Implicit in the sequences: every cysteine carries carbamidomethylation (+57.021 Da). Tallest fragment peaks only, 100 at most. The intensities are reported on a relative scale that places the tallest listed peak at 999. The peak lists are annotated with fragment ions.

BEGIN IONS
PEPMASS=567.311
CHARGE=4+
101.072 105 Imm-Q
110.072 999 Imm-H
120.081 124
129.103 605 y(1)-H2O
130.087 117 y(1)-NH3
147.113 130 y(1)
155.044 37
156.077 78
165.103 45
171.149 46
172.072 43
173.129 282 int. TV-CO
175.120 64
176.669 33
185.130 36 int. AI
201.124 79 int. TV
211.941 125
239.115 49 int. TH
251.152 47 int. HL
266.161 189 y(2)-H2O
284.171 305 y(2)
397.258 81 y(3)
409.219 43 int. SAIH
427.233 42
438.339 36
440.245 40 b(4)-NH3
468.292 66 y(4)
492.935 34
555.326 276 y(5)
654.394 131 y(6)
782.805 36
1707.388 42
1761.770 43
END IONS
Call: KTVQTVLTHLENTM(ox)VSAIHK
Reliability: 90%
Lower-ranked matches: none found
Mods: oxidation on M14 | Chemical formula: C98H168N28O31S | Matched intensity: 81% | Bonds covered: 6 of 19 | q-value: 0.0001 | Measured neutral mass: 2265.215 Da

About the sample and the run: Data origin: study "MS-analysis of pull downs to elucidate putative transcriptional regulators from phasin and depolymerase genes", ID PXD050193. The origin of the sample is Cupriavidus necator H16. Conditions of this sample: strain: Re2058/pCB113 (derived from H16); material: promoter pull-down eluate from crude protein extract; medium: mineral salts medium with canola oil and urea; treatment: promoter DNA pull-down. Enzyme: trypsin. The instrument in this experiment was Q Exactive HF. Processing: isotope clusters collapsed and converted to charge 1; other peaks left as measured.